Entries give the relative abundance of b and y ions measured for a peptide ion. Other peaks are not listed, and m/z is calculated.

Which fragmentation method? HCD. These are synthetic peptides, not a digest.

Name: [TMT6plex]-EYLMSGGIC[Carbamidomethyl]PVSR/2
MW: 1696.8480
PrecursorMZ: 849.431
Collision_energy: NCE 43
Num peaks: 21
175.119 39 y1
262.151 11 y2
359.213 100 b1
361.219 4 y3
458.272 31 y4
522.276 72 b2
618.303 10 y5
635.360 52 b3
766.401 25 b4
788.408 4 y7
845.430 11 y8
853.433 11 b5
910.454 11 b6
932.462 19 y9
967.476 47 b7
1063.502 20 y10
1080.560 10 b8
1176.586 9 y11
1240.590 4 b9
1339.650 17 y12
1523.744 3 b12

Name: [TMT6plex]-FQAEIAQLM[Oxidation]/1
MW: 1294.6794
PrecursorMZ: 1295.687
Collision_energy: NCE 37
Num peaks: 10
166.053 2 y1
279.137 2 y2
377.239 20 b1
505.297 34 b2
576.334 27 b3
705.377 100 b4
818.461 37 b5
889.498 30 b6
1017.557 15 b7
1130.641 2 b8

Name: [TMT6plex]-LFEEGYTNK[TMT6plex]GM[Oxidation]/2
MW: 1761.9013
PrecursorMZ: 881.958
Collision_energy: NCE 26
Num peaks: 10
343.254 100 b1
490.323 33 b2
619.365 67 b3
748.408 100 b4
770.924 100 b9 2+
799.435 100 b10 2+
968.493 33 b6
1015.508 67 y7
1144.551 33 y8
1420.662 33 y10

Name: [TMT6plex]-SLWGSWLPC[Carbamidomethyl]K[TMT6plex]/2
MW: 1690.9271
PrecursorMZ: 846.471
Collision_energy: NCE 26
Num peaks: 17
317.202 7 b1
376.276 10 y1
430.286 22 b2
536.306 2 y2
616.366 25 b3
633.359 100 y3
673.387 10 b4
746.443 18 y4
760.419 14 b5
932.523 10 y5
946.498 26 b6
1019.555 8 y6
1059.583 68 b7
1076.576 27 y7
1262.655 22 y8
1316.666 5 b9
1375.739 6 y9

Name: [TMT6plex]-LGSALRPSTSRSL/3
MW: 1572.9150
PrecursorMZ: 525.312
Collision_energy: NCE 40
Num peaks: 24
132.102 20 y1
219.134 20 y2
343.254 17 b1
374.203 15 y7 2+
375.235 4 y3
400.276 29 b2
414.269 67 b6 2+
452.254 6 y8 2+
462.267 9 y4
462.795 2 b7 2+
487.308 52 b3
506.311 11 b8 2+
508.796 3 y9 2+
544.315 2 y10 2+
556.835 15 b9 2+
558.345 100 b4
563.315 14 y5
587.831 3 y11 2+
600.351 18 b10 2+
616.341 27 y12 2+
650.347 21 y6
671.429 24 b5
747.400 96 y7
827.530 4 b6

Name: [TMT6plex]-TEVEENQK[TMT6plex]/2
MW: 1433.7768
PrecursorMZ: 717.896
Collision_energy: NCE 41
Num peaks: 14
331.218 43 b1
376.276 57 y1
460.260 100 b2
504.334 41 y2
559.329 39 b3
618.377 45 y3
688.371 58 b4
747.420 33 y4
817.414 49 b5
876.462 16 y5
931.457 39 b6
975.531 13 y6
1059.516 18 b7
1104.573 18 y7

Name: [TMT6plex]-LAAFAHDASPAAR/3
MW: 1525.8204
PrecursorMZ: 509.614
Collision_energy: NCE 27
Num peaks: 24
175.119 11 y1
246.156 1 y2
317.193 1 y3
343.254 3 b1
412.704 81 y8 2+
414.246 27 y4
414.291 2 b2
420.750 43 b6 2+
448.223 10 y9 2+
478.264 100 b7 2+
485.328 19 b3
501.278 31 y5
513.782 42 b8 2+
521.757 3 y10 2+
557.298 26 b9 2+
572.315 58 y6
592.794 2 y12 2+
632.397 35 b4
641.343 8 b11 2+
676.862 4 b12 2+
687.342 89 y7
703.434 83 b5
824.401 13 y8
895.438 3 y9

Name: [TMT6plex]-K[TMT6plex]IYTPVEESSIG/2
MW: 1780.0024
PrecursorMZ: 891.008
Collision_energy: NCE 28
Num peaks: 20
189.123 10 y2
276.155 3 y3
363.187 3 y4
580.876 33 b6 2+
587.428 13 b1
621.273 2 y6
645.397 56 b7 2+
700.512 10 b2
709.918 87 b8 2+
753.434 85 b9 2+
796.950 100 b10 2+
817.394 8 y8
853.492 23 b11 2+
863.576 15 b3
964.623 30 b4
1160.744 10 b6
1289.787 7 b7
1418.830 3 b8
1505.862 2 b9
1592.894 2 b10